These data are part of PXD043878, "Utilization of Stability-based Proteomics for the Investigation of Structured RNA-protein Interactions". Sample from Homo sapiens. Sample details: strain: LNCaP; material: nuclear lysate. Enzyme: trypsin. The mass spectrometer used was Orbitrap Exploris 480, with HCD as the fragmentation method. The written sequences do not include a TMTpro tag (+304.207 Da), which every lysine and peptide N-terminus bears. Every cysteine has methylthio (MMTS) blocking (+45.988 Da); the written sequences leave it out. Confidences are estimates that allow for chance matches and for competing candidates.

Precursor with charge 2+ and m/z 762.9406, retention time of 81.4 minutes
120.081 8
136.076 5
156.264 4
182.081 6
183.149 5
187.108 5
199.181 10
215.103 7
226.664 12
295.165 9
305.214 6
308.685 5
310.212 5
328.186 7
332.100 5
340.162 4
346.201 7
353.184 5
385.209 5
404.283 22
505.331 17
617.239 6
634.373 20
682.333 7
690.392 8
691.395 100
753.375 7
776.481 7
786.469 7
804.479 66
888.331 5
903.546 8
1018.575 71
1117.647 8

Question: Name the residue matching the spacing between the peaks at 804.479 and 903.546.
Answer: Peak-to-peak difference 99.067; matches valine (V), residue mass 99.068.

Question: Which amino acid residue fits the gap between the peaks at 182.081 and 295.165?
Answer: They sit 113.084 apart, and that matches leucine or isoleucine (L/I) (residue mass 113.084).

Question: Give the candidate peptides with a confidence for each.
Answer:
* VTEGLVDVILY (99%)

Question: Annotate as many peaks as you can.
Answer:
182.08: y1
295.17: y2
404.28: b1
505.33: b2
634.37: b3
691.40: b4
804.48: b5
903.55: b6
1018.58: b7
1117.65: b8
786.47: b5-H2O
776.48: a5
187.11: int(VD-CO)
215.10: int(VD)
328.19: int(LVD)
385.21: int(GLVD)
136.08: imm. Y
305.21: cleaved tag